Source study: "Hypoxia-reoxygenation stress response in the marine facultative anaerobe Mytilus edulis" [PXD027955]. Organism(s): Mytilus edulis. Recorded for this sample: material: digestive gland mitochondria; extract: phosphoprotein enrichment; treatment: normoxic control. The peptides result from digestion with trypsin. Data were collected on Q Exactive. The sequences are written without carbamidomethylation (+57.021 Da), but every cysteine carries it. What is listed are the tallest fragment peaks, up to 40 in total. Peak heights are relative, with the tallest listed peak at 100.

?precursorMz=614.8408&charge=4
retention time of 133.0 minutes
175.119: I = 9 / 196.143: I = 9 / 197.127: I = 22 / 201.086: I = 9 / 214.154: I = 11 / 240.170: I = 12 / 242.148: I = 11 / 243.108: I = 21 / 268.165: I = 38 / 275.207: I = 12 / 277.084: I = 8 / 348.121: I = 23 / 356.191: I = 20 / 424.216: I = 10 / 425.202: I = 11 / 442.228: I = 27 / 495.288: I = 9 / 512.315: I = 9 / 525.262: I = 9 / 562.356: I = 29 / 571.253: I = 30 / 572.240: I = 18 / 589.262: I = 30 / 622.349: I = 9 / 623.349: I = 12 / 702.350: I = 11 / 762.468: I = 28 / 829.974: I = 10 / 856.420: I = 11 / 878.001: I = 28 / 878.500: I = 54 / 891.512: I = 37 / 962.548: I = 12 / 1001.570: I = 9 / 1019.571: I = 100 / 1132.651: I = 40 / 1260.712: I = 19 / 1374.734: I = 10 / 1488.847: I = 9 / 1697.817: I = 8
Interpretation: QIAEM[Oxidation]LPGILNQLGAESLSSLKK
Chance of being right: 0.99
Mods: oxidation on M5; Mass error: -0.6 ppm; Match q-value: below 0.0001; Source protein: Transcription factor BTF3 (MEDL_8644, A0A8S3Q9C1); Position in protein: 117-139; Organism: Mytilus edulis
Ion assignments: 1019.571 (y10), 878.500 (y17^2 iso1), 1132.651 (y11), 268.165 (LPG internal), 891.512 (y8), 571.253 (b5-H2O), 589.262 (b5), 562.356 (y5), 762.468 (y7), 878.001 (y17^2), 442.228 (b4), 348.121 (AEM[Oxidation] internal), 243.108 (NQ internal), 356.191 (LNQ internal), 1260.712 (y12), 572.240 (b5-NH3), 275.207 (y2), 623.349 (PGILNQ internal), 962.548 (y9), 242.148 (b2), 425.202 (b4-NH3), 702.350 (b6), 856.420 (b8), 214.154 (a2), 424.216 (b4-H2O), 525.262 (b5-CH4SO), 201.086 (AE internal), 495.288 (PGILN internal), 622.349 (y12-NH3^2), 277.084 (EM[Oxidation] internal)